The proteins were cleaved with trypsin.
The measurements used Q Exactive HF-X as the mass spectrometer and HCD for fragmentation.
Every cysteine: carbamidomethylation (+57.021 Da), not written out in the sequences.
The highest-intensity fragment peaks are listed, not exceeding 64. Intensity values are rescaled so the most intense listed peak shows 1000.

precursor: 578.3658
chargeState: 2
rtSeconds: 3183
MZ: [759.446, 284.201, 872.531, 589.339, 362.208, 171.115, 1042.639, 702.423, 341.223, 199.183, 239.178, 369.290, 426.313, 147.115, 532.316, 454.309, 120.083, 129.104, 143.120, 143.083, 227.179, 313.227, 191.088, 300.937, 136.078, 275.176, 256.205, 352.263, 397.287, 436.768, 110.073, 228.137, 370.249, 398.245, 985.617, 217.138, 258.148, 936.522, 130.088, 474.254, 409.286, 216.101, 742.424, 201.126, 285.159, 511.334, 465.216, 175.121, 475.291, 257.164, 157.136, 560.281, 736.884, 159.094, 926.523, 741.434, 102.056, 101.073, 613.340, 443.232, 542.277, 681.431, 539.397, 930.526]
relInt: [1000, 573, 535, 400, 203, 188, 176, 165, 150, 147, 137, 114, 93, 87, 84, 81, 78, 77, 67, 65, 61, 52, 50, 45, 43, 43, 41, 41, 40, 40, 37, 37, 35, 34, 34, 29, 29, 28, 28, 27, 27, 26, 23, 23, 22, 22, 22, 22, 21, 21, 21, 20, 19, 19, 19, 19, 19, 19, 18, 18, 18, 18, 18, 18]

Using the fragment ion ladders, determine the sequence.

The precursor has m/z 578.3658 and charge 2+, which gives a neutral mass of 1154.717 Da.

From a start of water plus a proton (19.018), the y ions read from the C-terminal end:
y1 147.115: +128.097 = K
y2 275.176: +128.061 = Q
y3 362.208: +87.032 = S
y4 475.291: +113.083 = L/I
y5 532.316: +57.025 = G
y6 589.339: +57.023 = G
y7 702.423: +113.084 = L/I
y8 759.446: +57.023 = G
y9 872.531: +113.085 = L/I
y10 985.617: +113.086 = L/I
y11 1042.639: +57.022 = G
Going from the last y ion to the whole peptide (MH+): 113.09 = L/I

Take a proton (1.007) as the start and read the b series from the N-terminus:
b2 171.115: +170.108 = a gap that fits A + V, or G + L/I (order open)
b3 284.201: +113.086 = L/I
b4 397.287: +113.086 = L/I
b5 454.309: +57.022 = G

The peptide comes out as IGIIGLGGISQK, calculated mass 1154.702 Da. The mass differences alone cannot distinguish L from I.

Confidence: 99%
Identified fragments: 147.115 y1 +K, 275.176 y2 +Q, 362.208 y3 +S, 475.291 y4 +I, 532.316 y5 +G, 589.339 y6 +G, 702.423 y7 +L, 759.446 y8 +G, 872.531 y9 +I, 436.768 y9(2+), 985.617 y10 +I, 1042.639 y11 +G, 171.115 b2 +IG, 284.201 b3 +I, 397.287 b4 +I, 454.309 b5 +G, 129.104 y1-H2O, 130.088 y1-NH3, 257.164 y2-H2O, 258.148 y2-NH3, 741.434 y8-H2O, 742.424 y8-NH3, 143.120 a2, 256.205 a3, 369.290 a4, 426.313 a5, 199.183 internal II-CO, 201.126 internal IS, 216.101 internal SQ, 227.179 internal II, 228.137 internal GLG, 285.159 internal GLGG, 341.223 internal GIIG, 101.073 imm Q